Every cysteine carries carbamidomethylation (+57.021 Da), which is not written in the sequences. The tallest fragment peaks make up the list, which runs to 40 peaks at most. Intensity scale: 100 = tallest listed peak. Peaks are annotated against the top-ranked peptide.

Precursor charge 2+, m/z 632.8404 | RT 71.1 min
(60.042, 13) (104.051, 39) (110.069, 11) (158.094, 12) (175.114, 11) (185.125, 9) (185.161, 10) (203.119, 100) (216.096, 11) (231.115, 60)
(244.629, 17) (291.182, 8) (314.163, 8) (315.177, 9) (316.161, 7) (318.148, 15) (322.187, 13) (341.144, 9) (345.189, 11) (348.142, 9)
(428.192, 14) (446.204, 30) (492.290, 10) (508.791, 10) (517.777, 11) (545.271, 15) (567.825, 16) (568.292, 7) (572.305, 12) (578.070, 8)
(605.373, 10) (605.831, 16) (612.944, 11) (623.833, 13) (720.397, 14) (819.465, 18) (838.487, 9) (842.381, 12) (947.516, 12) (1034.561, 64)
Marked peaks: nothing assigned
Putative IDs: not identified
Observed mass: 1263.666 Da

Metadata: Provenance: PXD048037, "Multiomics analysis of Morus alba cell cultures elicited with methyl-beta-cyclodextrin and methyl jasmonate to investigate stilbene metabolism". This one is from Morus alba. Cleaved with trypsin. Which instrument and fragmentation? 6550 iFunnel Q-TOF LC/MS and CID.